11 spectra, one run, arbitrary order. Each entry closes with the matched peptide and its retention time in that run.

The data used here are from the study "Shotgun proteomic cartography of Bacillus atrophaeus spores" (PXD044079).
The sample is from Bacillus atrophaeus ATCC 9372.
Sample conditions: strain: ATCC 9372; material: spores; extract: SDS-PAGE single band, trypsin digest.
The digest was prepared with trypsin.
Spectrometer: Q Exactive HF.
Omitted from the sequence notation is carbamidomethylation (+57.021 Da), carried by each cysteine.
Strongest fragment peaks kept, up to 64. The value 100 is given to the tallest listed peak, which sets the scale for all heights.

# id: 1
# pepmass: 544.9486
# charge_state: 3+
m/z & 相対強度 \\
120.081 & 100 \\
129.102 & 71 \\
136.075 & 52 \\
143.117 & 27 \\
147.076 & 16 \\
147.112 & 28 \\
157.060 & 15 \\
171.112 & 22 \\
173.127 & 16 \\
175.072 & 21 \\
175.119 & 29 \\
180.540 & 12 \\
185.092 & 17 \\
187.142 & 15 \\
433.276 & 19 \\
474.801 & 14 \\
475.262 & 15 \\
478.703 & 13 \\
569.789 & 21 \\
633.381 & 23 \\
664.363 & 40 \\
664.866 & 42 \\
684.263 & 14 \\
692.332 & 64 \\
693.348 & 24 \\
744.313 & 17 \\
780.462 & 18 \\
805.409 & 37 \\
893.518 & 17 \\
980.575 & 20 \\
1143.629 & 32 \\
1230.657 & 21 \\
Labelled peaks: {"120.081": "imm(F)", "129.102": "y_1-H2O", "136.075": "imm(Y)", "664.866": "y_12(2+) iso1", "664.363": "y_12(2+)", "1143.629": "y_10", "147.112": "y_1", "143.117": "int. LG-CO", "633.381": "y_6", "171.112": "int. LG", "1230.657": "y_11", "175.072": "b_2", "980.575": "y_9", "433.276": "y_4", "780.462": "y_7", "185.092": "int. PS", "147.076": "a_2", "157.060": "b_2-H2O"}
Sequences that fit: {"SSMPSYSLFSLGTKK": 0.99}
Elution time: 89.1 minutes

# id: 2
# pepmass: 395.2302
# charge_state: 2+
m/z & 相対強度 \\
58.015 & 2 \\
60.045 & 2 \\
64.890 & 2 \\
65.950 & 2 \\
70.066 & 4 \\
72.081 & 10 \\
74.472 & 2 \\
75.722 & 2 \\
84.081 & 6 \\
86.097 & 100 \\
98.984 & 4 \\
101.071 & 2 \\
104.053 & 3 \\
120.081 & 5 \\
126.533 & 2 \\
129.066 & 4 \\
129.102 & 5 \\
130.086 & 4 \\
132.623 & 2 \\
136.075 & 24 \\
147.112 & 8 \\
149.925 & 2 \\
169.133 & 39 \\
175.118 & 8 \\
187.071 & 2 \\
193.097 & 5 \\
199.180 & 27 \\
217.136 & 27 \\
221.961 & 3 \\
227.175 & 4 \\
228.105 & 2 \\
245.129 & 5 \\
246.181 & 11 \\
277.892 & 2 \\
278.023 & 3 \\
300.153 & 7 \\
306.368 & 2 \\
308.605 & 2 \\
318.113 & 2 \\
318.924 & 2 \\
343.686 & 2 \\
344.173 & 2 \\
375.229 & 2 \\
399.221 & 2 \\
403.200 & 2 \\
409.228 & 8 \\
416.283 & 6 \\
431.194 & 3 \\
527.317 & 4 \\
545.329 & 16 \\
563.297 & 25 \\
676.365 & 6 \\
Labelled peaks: {"86.097": "imm(L/I)", "217.136": "a_2", "545.329": "y_5", "246.181": "y_2", "72.081": "imm(V)", "147.112": "y_1", "300.153": "int. EGL", "416.283": "y_4", "676.365": "y_6", "84.081": "imm(K-NH3)", "129.102": "y_1-H2O", "245.129": "b_2", "130.086": "y_1-NH3", "527.317": "y_5-H2O", "431.194": "b_4", "104.053": "imm(M)", "399.221": "int. EGLV", "318.113": "int. MEG", "403.200": "a_4", "187.071": "int. EG"}
Sequences that fit: {"LMEGLVK": 0.99}
Elution time: 61.8 minutes

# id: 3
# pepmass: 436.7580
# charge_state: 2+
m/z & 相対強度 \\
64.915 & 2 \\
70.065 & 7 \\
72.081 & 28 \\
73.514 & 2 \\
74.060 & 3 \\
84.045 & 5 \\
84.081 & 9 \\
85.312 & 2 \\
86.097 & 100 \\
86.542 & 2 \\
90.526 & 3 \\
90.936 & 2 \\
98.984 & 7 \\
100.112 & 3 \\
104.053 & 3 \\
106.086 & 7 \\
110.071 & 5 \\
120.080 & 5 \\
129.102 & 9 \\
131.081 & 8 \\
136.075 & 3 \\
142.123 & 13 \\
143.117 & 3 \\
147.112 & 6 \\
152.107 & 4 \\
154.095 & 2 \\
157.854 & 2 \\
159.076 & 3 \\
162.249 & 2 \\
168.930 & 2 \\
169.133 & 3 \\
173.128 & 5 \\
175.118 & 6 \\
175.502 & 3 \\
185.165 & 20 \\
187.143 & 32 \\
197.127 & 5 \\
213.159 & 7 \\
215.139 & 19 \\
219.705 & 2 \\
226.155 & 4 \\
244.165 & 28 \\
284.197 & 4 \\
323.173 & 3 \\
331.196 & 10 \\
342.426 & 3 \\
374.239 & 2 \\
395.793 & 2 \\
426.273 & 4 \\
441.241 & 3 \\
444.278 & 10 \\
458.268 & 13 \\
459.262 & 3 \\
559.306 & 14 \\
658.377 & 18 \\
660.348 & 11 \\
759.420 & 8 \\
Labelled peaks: {"86.097": "imm(L/I)", "187.143": "a_2", "72.081": "imm(V)", "244.165": "y_2", "215.139": "b_2", "658.377": "y_6", "559.306": "y_5", "444.278": "y_4", "331.196": "y_3", "129.102": "y_1-H2O", "84.081": "imm(K-NH3)", "759.420": "y_7", "70.065": "imm(P)", "147.112": "y_1", "197.127": "b_2-H2O", "426.273": "y_4-H2O", "226.155": "y_2-H2O", "74.060": "imm(T)"}
Sequences that fit: {"LTVDLSPK": 0.99}
Elution time: 64.0 minutes

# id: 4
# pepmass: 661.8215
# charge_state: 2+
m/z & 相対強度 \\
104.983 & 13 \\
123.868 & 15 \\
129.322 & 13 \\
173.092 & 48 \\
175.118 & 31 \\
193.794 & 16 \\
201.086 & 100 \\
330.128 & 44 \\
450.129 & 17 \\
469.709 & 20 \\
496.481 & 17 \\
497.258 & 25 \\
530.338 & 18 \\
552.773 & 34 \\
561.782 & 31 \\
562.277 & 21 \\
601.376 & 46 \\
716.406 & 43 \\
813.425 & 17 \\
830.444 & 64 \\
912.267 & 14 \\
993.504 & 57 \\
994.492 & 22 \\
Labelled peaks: {"201.086": "b_2", "830.444": "y_7", "993.504": "y_8", "173.092": "a_2", "601.376": "y_5", "330.128": "b_3", "716.406": "y_6", "552.773": "y_9-H2O(2+)", "561.782": "y_9(2+)", "175.118": "y_1", "497.258": "y_8(2+)", "530.338": "y_4", "813.425": "y_7-NH3"}
Sequences that fit: {"AEEYNDALNKR": 0.99}
Elution time: 30.9 minutes

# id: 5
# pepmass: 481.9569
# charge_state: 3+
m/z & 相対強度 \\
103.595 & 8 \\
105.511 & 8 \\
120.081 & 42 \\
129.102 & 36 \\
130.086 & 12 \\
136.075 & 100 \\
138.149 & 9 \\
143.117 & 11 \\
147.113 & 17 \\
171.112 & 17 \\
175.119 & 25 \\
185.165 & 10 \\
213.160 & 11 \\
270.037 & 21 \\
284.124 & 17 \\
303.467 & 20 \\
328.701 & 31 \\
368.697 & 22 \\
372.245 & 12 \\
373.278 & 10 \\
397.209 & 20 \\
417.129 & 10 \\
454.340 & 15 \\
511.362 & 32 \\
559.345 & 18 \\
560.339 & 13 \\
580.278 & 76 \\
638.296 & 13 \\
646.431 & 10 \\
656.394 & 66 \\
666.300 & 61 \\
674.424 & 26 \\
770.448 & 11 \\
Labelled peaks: {"136.075": "imm(Y)", "656.394": "y_6", "129.102": "y_1-H2O", "511.362": "b_5", "328.701": "y_6(2+)", "674.424": "b_6", "397.209": "int. PGEL", "559.345": "y_5", "284.124": "int. PGE", "147.113": "y_1", "171.112": "int. IG", "454.340": "b_4", "130.086": "y_1-NH3", "770.448": "y_7", "213.160": "int. LV", "143.117": "int. IG-CO", "373.278": "y_3", "646.431": "a_6", "185.165": "int. LV-CO"}
Sequences that fit: {"KLVIGYNPGELLK": 0.99}
Elution time: 89.2 minutes

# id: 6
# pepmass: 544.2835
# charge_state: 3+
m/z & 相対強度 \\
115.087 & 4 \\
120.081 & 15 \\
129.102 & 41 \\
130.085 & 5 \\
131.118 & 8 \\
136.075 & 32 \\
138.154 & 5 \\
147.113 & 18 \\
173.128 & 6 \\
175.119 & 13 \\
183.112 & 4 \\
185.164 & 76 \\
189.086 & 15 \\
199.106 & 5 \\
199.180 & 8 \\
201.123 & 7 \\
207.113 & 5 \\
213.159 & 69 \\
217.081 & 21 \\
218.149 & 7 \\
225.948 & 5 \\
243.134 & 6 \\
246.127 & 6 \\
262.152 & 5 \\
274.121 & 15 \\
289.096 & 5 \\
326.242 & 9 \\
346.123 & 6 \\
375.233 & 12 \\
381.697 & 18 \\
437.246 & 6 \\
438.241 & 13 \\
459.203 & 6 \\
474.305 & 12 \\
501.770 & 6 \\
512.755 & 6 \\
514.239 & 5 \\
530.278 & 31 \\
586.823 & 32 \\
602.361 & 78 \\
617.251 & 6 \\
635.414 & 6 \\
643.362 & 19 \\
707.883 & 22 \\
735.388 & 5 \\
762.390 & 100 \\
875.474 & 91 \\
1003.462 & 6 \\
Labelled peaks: {"586.823": "y_11(2+)", "530.278": "y_10(2+)", "707.883": "y_13(2+)", "217.081": "b_2", "643.362": "y_12(2+)", "189.086": "a_2", "175.119": "y_1", "501.770": "y_9(2+)", "346.123": "b_3", "437.246": "y_8(2+)", "459.203": "b_4"}
Sequences that fit: {"SEELIGEIVSERGGR": 0.99}
Elution time: 79.0 minutes

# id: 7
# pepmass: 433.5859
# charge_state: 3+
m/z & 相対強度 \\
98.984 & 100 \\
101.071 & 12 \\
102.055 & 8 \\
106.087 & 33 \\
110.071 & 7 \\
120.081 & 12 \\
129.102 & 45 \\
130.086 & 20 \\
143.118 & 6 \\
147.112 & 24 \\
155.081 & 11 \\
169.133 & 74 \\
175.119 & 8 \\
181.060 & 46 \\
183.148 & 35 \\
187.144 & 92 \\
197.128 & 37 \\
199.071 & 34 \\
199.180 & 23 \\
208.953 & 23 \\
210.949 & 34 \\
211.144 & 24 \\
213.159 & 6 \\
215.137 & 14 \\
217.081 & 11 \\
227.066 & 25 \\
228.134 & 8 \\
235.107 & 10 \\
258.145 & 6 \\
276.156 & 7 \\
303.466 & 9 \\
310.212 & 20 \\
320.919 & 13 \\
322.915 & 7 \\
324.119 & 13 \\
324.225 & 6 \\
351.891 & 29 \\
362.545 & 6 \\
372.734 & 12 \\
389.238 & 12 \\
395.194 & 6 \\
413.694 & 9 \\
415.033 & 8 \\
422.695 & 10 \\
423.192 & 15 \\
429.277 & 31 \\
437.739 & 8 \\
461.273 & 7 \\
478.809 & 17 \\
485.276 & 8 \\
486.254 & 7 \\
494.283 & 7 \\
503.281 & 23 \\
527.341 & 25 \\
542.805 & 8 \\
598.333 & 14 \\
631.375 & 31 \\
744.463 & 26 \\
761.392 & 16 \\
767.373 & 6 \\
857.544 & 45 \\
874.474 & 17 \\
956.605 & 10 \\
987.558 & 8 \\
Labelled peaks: {"187.144": "a_2", "129.102": "y_1-H2O", "197.128": "b_2-H2O", "147.112": "y_1", "130.086": "y_1-NH3", "874.474": "y_7", "761.392": "y_6", "598.333": "y_5", "215.137": "b_2", "542.805": "y_9(2+)", "987.558": "y_8", "485.276": "y_8-H2O(2+)", "437.739": "y_7(2+)", "494.283": "y_8(2+)", "461.273": "y_4", "110.071": "imm(H)", "324.225": "int. LPL"}
Sequences that fit: {"TLPLLYHTNVK": 0.98}
Likely also present: EDPVLIKNLEK (3+), giving y_2 276.156, y_3 389.238, y_4 503.281, y_5 631.375, y_6 744.463, y_7 857.544, y_8 956.605
Elution time: 66.4 minutes

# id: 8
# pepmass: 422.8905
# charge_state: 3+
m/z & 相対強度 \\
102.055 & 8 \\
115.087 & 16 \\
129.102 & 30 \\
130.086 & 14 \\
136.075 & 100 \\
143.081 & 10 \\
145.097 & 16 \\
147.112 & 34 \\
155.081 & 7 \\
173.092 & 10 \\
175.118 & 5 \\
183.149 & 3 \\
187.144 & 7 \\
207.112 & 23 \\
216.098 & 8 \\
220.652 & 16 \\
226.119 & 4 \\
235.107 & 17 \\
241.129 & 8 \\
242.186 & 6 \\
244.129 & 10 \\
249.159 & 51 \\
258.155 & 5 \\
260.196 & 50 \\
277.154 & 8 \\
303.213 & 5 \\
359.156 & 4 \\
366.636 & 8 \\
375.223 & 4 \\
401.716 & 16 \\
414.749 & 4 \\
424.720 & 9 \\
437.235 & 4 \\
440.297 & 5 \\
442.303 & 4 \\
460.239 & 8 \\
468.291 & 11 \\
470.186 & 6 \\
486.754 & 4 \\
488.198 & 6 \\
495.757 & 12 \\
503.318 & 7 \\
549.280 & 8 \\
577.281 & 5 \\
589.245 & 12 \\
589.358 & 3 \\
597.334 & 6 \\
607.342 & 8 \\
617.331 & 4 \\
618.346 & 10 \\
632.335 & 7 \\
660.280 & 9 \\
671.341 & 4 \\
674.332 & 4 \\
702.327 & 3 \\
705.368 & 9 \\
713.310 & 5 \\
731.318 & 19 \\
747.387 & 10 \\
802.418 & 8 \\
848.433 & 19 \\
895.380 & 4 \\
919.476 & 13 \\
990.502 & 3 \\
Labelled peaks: {"136.075": "imm(Y)", "249.159": "a_2", "260.196": "y_2", "147.112": "y_1", "129.102": "y_1-H2O", "207.112": "int. YA-CO", "848.433": "y_7", "235.107": "int. YA", "115.087": "int. AA-CO", "145.097": "int. AT-CO", "130.086": "y_1-NH3", "919.476": "y_8", "495.757": "y_9(2+)", "173.092": "int. AT", "618.346": "y_5", "143.081": "int. AA", "244.129": "int. DK", "747.387": "y_6", "424.720": "y_7(2+)", "277.154": "b_2", "102.055": "imm(E)", "460.239": "y_8(2+)", "155.081": "int. AT-H2O", "503.318": "y_4", "488.198": "int. EDKD", "242.186": "y_2-H2O", "486.754": "y_9-H2O(2+)", "359.156": "int. DKD", "375.223": "y_3", "990.502": "y_9"}
Sequences that fit: {"LYAATEDKDIK": 0.99}
Elution time: 33.5 minutes

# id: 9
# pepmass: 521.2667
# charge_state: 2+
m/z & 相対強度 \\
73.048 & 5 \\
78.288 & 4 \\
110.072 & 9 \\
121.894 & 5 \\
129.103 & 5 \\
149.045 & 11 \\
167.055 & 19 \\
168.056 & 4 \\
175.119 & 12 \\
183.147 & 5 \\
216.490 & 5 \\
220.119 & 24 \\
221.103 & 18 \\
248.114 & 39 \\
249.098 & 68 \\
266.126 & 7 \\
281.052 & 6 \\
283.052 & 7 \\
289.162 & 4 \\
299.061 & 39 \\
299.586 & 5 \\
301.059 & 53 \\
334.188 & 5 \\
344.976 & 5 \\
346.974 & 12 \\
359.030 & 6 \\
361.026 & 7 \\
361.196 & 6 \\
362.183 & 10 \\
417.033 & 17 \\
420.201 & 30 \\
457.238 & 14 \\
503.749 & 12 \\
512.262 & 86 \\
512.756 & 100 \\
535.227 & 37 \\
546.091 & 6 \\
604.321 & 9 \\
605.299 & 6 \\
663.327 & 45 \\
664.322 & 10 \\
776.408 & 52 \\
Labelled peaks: {"512.756": "precursor-NH3(2+)", "512.262": "precursor-H2O(2+)", "249.098": "b_2-NH3", "776.408": "y_6", "663.327": "y_5", "248.114": "b_2-H2O", "535.227": "y_4", "420.201": "y_3", "457.238": "y_7(2+)", "175.119": "y_1", "362.183": "b_3-NH3", "110.072": "imm(H)", "604.321": "b_5-H2O", "266.126": "b_2", "361.196": "b_3-H2O", "605.299": "b_5-NH3", "289.162": "y_2"}
Sequences that fit: {"QHLKDMNR": 0.99}
Elution time: 10.6 minutes

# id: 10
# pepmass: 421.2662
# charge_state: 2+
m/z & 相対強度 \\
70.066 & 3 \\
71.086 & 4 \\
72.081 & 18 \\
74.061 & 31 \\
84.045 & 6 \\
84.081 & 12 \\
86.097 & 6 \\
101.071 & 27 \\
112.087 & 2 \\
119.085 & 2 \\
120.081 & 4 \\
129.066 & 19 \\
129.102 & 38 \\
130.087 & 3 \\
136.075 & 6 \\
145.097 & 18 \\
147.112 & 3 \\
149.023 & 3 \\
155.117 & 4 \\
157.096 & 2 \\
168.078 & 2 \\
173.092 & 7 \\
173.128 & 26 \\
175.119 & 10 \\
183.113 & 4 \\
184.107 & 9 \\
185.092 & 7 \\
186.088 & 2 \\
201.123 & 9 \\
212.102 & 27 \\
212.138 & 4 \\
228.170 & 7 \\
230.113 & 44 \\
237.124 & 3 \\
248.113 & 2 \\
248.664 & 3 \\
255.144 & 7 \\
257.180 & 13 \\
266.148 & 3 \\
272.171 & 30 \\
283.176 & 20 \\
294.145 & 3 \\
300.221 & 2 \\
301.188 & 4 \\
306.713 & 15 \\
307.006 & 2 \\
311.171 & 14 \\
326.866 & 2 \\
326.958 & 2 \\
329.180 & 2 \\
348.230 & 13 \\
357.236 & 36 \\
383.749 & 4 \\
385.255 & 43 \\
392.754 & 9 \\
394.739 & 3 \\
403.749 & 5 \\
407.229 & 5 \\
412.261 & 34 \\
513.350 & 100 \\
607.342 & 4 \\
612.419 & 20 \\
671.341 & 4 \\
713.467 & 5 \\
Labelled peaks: {"513.350": "y_4", "230.113": "b_3", "385.255": "y_3", "357.236": "y_6(2+)", "412.261": "precursor-H2O(2+)", "74.061": "imm(T)", "272.171": "y_2", "101.071": "a_2", "212.102": "b_3-H2O", "173.128": "int. TV-CO", "612.419": "y_5", "129.066": "b_2", "145.097": "int. AT-CO", "72.081": "imm(V)", "306.713": "y_5(2+)", "311.171": "b_4-H2O", "348.230": "y_6-H2O(2+)", "257.180": "y_4(2+)", "84.081": "imm(K-NH3)", "175.119": "y_1", "392.754": "y_7(2+)", "201.123": "int. TV", "173.092": "int. AT", "255.144": "y_2-NH3", "228.170": "int. VK", "86.097": "imm(L/I)", "713.467": "y_6", "183.113": "int. TV-H2O", "301.188": "a_4", "383.749": "y_7-H2O(2+)", "70.066": "imm(P)", "248.664": "y_4-NH3(2+)", "329.180": "b_4", "112.087": "imm(R-NH3)"}
Sequences that fit: {"GATVKIPR": 0.99}
Elution time: 28.6 minutes

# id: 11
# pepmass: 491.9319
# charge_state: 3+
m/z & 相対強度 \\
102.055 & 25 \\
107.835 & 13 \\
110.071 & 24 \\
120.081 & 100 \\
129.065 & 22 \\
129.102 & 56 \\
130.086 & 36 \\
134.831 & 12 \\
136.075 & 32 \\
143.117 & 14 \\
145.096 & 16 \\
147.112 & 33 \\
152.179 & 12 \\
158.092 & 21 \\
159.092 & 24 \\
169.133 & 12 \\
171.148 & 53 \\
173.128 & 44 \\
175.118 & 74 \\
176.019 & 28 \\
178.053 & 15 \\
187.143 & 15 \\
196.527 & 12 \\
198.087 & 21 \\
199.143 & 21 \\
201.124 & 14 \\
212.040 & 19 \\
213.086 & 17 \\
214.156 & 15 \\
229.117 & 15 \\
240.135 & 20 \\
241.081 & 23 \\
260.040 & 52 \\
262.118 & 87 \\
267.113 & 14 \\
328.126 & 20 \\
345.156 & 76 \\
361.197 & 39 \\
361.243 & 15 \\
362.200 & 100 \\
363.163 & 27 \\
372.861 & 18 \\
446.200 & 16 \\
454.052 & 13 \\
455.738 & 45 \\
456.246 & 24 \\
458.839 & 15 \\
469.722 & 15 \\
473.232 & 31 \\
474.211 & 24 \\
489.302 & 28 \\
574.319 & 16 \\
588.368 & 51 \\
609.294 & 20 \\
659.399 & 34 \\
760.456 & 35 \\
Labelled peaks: {"129.102": "y_1-H2O", "171.148": "a_2", "588.368": "y_5", "130.086": "y_1-NH3", "760.456": "y_7", "659.399": "y_6", "147.112": "y_1", "489.302": "y_4", "102.055": "imm(E)", "199.143": "b_2", "361.243": "y_3"}
Sequences that fit: {"VVEEEQTAVQTLK": 0.99}
Elution time: 57.5 minutes